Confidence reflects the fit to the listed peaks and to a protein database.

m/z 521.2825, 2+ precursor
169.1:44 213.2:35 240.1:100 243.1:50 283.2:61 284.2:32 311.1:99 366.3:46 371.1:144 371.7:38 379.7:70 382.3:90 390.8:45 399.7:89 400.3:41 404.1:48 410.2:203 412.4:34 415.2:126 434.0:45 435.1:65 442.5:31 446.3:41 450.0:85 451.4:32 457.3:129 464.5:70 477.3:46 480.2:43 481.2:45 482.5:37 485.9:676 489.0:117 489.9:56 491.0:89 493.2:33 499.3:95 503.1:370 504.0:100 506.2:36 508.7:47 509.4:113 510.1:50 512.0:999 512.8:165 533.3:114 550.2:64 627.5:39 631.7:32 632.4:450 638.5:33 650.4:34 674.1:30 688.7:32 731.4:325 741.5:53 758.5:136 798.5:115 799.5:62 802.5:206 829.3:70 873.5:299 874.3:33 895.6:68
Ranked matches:
1. APAAVVEQEK (prob. 99%)
Mods: none; Neutral mass: 1040.550 Da; Order not fixed by the main ion series: Q8-E9
Assignments: 169.1 is b2 | 240.1 is b3 | 283.2 is a4 | 311.1 is b4 | 366.3 is y6++ | 382.3 is a5 | 410.2 is b5 | 485.9 is y9++ | 509.4 is b6 | 512.0 is prec-H2O++ | 533.3 is y4 | 632.4 is y5 | 638.5 is b7 | 731.4 is y6 | 802.5 is y7 | 873.5 is y8 | 895.6 is b9

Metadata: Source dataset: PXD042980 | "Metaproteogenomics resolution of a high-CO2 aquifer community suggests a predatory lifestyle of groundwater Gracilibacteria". Conditions of this sample: organism: groundwater microbial community; material: filtered groundwater biomass; setting: high-CO2 cold-water geyser groundwater; extract: SDS protein extract, in-gel tryptic digest. Proteolytic enzyme: trypsin. The mass spectrometer used was LTQ Orbitrap Elite, with CID as the fragmentation method. Expect fragment mass errors of up to 0.5 m/z.